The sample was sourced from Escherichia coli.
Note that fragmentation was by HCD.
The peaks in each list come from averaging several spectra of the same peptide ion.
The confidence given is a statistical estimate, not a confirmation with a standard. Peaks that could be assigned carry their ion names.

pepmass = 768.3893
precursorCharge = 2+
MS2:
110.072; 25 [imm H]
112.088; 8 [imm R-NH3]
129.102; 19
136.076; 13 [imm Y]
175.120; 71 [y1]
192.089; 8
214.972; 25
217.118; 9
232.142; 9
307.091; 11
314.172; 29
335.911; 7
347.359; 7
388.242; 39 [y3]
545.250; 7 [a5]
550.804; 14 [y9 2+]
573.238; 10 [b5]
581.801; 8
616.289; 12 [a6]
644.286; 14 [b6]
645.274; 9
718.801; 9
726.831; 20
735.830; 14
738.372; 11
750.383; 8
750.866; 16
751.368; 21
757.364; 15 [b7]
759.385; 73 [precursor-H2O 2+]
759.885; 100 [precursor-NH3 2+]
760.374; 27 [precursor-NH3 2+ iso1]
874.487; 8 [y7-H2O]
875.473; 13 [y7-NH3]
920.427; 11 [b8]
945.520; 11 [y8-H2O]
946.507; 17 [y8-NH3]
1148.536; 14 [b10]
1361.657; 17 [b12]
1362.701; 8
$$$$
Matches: {"GTYNHALYLDGRR": 0.99}
PTMs: none | Calculated mass: 1534.7641 Da | Intensity explained: 68% | Bonds covered: 7 of 12 | Order not fixed by the main ion series: G1-N4, L9-D10, G11-R12